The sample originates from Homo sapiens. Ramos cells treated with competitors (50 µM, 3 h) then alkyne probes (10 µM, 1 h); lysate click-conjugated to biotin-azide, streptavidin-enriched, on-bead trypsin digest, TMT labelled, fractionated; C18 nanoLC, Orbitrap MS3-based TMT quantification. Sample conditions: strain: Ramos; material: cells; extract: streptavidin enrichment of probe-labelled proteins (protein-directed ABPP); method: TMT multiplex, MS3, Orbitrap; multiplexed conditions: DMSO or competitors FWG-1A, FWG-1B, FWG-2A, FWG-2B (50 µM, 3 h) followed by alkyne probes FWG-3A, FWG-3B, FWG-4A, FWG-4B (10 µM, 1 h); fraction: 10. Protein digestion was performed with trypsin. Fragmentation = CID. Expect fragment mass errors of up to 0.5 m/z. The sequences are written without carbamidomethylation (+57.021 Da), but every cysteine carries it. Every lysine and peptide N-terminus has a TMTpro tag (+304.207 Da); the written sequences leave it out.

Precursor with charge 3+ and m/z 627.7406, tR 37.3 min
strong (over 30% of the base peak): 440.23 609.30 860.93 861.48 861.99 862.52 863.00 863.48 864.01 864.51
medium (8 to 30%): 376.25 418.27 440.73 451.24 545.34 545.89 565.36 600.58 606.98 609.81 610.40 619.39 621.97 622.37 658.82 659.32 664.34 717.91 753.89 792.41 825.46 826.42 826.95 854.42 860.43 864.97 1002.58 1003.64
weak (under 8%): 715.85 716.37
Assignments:
451.24  y(1) +K
565.36  y(2) +N
664.34  y(3) +V
792.41  y(4) +Q
1002.58  y(6) +PL
717.91  y(7) 2+ +K
753.89  y(8) 2+ +A
376.25  b(1) +A
440.23  b(3) 2+ +AK
545.34  b(5) 2+ +PL
609.30  b(6) 2+ +Q
659.32  b(7) 2+ +V
715.85  b(8) 2+ +N
861.48  b(3)-H2O
600.58  b(6)-H2O 2+
621.97  parent-H2O 3+
1003.64  y(6) iso1
Call: AAKPLQVNK
Probability: 0.99
Calculated mass: 1880.2029 Da
Source protein: Serine/threonine-protein kinase VRK3 (VRK3, Q8IV63)
Taxon: Homo sapiens
Residues the ladder does not order: P4-L5